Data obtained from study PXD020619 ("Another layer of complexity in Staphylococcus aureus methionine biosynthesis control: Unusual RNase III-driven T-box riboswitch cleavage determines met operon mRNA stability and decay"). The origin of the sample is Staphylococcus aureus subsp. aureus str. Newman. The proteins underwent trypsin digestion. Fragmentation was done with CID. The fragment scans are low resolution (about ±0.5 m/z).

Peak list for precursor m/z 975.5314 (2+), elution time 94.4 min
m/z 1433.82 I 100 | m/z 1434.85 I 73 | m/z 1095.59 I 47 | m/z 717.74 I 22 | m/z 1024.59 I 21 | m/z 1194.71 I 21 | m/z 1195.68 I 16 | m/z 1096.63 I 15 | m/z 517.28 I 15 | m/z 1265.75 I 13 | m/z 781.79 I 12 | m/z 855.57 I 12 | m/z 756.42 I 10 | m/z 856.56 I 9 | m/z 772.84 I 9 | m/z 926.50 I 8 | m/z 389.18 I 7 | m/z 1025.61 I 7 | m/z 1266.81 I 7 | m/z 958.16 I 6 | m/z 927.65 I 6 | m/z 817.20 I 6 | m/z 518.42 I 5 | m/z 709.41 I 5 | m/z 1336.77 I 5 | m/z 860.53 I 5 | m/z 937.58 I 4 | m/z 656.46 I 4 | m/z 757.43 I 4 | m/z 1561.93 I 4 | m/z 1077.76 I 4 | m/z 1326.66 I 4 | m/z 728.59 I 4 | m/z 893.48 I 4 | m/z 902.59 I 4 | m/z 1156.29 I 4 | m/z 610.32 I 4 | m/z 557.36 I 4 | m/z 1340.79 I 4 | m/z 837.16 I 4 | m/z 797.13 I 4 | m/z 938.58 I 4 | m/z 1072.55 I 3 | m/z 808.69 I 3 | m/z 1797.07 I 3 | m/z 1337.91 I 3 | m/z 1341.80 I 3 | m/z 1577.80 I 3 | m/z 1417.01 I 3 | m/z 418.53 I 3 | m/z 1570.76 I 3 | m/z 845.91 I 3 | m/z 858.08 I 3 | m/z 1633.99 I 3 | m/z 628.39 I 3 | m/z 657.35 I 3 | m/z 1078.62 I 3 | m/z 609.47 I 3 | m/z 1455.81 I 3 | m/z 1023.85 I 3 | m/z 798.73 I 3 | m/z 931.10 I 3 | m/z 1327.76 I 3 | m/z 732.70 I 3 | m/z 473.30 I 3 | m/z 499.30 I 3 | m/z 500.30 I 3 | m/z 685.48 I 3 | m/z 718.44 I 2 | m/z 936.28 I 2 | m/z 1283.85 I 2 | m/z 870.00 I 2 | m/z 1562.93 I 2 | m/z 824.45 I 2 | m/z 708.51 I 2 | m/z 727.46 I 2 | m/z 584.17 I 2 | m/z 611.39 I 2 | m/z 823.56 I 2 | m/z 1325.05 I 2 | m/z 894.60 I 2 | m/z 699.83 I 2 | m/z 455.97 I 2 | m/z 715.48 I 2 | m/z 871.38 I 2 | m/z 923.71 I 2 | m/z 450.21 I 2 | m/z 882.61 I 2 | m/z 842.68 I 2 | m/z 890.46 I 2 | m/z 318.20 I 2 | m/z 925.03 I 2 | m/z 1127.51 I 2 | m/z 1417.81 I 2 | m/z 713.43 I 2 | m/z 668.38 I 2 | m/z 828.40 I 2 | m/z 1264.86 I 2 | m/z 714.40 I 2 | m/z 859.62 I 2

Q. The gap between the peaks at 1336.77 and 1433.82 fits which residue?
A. The residue mass of proline (P) is 97.05, which matches the gap of 97.05.

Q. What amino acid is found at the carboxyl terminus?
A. Lysine, K.

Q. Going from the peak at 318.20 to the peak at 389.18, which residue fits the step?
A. With a residue mass of 71.04, alanine (A) matches the gap of 70.98.

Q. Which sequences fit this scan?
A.
  FAVAQPAAVASNNVNDLIK[Label:13C(6)15N(2)]: 0.99

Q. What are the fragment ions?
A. b(3) (318.20) | b(4) (389.18) | b(5)-18 (499.30) | b(5)-17 (500.30) | b(5) (517.28) | b(5) isotope (518.42) | y(5) (610.32) | b(7)-17 (668.38) | b(7) (685.48) | y(6) (709.41) | y(14)^2+ (717.74) | b(8) (756.42) | b(8) isotope (757.43) | y(15)^2+ (781.79) | y(7) (823.56) | b(9) (855.57) | b(10) (926.50) | b(10) isotope (927.65) | y(8) (937.58) | y(9) (1024.59) | y(9) isotope (1025.61) | y(10) (1095.59) | y(10) isotope (1096.63) | b(12) (1127.51) | y(11) (1194.71) | y(11) isotope (1195.68) | y(12) (1265.75) | y(12) isotope (1266.81) | y(13) (1336.77) | y(13) isotope (1337.91) | b(14) (1340.79) | b(14) isotope (1341.80) | y(14) (1433.82) | y(14) isotope (1434.85) | y(15) (1561.93) | y(15) isotope (1562.93)